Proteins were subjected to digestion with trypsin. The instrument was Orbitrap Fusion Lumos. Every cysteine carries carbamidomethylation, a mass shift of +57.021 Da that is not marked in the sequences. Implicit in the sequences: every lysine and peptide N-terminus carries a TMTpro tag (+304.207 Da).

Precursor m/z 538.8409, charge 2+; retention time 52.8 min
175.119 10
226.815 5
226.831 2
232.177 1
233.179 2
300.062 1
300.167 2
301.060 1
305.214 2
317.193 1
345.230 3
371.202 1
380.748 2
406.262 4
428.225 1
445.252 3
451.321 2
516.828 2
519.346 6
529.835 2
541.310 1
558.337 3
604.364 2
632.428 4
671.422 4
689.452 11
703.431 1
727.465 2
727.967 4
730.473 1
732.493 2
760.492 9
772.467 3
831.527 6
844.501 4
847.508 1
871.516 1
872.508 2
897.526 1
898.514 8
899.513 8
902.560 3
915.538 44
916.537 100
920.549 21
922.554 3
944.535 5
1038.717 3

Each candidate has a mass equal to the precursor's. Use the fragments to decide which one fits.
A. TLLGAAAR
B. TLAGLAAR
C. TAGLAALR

Final answer: A, TLLGAAAR. Counting the matched b and y ions gives 12 for A, 9 for B and 4 for C.

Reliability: very strong, 99%
Labelled peaks:
175.119  y1
300.167  y3-NH3
305.214  tag ion
317.193  y3
371.202  y4-NH3
406.262  b1
428.225  y5-NH3
445.252  y5
519.346  b2
529.835  p-H2O 2+
541.310  y6-NH3
558.337  y6
632.428  b3
671.422  y7
689.452  b4
732.493  a5
760.492  b5
831.527  b6
902.560  b7